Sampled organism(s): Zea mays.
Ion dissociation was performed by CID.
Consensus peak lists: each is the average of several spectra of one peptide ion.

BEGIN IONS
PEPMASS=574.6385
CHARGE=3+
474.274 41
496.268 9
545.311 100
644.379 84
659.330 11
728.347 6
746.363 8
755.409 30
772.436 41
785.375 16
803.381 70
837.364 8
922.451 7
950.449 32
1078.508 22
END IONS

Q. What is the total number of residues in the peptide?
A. Peptide length = 15 residues.

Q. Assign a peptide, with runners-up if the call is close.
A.
1) IPSPTYSGFQVAWLR [fairly high]

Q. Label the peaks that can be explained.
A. {"y4": 545.311, "y5": 644.379, "b8": 803.381, "y3": 474.274, "y6": 772.436, "b9": 950.449, "y6-NH3": 755.409, "b10": 1078.508, "b8-H2O": 785.375, "b6": 659.330, "b5": 496.268, "b7": 746.363, "a9": 922.451, "b7-H2O": 728.347}